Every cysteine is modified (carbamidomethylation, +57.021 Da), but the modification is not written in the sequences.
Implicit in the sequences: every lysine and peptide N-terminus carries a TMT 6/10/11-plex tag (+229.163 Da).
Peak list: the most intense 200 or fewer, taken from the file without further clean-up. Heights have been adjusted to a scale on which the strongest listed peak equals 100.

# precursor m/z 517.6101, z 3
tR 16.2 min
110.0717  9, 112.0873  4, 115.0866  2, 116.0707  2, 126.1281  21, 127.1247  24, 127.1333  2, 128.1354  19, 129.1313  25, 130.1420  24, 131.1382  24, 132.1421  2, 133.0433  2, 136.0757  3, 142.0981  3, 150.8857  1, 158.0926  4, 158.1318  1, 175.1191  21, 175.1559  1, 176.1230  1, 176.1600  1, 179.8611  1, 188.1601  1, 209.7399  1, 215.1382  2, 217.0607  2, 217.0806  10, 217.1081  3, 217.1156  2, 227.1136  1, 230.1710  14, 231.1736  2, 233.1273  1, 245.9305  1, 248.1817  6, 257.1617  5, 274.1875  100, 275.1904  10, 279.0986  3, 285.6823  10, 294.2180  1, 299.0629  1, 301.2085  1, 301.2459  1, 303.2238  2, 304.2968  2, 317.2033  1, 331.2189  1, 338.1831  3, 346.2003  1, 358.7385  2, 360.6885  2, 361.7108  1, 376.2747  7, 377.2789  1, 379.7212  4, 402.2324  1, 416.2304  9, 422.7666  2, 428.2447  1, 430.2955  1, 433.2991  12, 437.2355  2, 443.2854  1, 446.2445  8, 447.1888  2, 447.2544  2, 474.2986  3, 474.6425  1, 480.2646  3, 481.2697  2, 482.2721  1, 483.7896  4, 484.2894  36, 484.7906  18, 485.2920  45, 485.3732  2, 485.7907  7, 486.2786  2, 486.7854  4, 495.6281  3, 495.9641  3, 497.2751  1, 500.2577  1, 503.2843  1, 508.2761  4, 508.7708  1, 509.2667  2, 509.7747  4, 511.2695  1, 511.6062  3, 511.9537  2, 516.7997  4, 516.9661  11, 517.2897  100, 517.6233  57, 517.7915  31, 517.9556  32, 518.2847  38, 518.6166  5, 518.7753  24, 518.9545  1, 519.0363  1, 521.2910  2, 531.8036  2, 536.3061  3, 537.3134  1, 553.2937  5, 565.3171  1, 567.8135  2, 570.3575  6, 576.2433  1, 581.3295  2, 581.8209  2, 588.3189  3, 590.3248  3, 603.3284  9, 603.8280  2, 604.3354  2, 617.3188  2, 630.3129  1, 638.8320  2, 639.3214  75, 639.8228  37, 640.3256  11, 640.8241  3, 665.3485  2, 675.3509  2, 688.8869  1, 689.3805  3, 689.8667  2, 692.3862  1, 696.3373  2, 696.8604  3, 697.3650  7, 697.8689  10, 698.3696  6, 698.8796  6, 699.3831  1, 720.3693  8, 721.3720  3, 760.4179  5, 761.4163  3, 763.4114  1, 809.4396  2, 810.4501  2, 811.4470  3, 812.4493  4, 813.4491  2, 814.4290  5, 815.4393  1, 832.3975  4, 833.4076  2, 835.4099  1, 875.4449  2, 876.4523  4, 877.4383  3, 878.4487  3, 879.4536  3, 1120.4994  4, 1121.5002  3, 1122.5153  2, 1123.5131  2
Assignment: TDAASRPYADVR (confidence 99%)
Modified residues: only the fixed ones
Theoretical neutral mass: 1549.8052 Da
Precursor error: +2.1 ppm
Cleavages seen: 7 of 11
Source protein: peptidylprolyl isomerase (Nktr, A0A8I6A540)
Taxon: Rattus norvegicus
Annotation: 175.1191 -> y1, 274.1875 -> y2, 720.3693 -> y6, 360.6885 -> y6²⁺, 553.2937 -> y10²⁺, 331.2189 -> b1, 446.2445 -> b2, 588.3189 -> b4, 675.3509 -> b5, 416.2304 -> b6²⁺, 639.3214 -> b10²⁺, 158.0926 -> y1-NH3, 257.1617 -> y2-NH3, 508.7708 -> y9-H2O²⁺, 814.4290 -> b6-NH3, 630.3129 -> b10-H2O²⁺, 303.2238 -> a1, 511.6062 -> prec-H2O³⁺, 447.1888 -> int(PYAD), 112.0873 -> imm. R-NH3, 136.0757 -> imm. Y, 230.1710 -> tag ion, 126.1281 -> tag reporter, 127.1247 -> tag reporter, 127.1333 -> tag reporter, 128.1354 -> tag reporter, 129.1313 -> tag reporter, 130.1420 -> tag reporter, 131.1382 -> tag reporter, 132.1421 -> tag reporter M+1, 176.1230 -> y1 M+1, 231.1736 -> tag ion M+1, 275.1904 -> y2 M+1, 639.8228 -> b10²⁺ M+1, 640.3256 -> b10²⁺ M+2, 640.8241 -> b10²⁺ M+3, 721.3720 -> y6 M+1, 815.4393 -> b6-NH3 M+1

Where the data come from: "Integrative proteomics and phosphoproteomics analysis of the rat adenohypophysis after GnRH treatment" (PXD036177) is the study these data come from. The analysed material came from Rattus norvegicus. Sample details: material: adenohypophysis; multiplexed conditions: negative control and GnRH (gonadorelin) treated. The sample was digested using trypsin. Instrument: Q Exactive HF, HCD.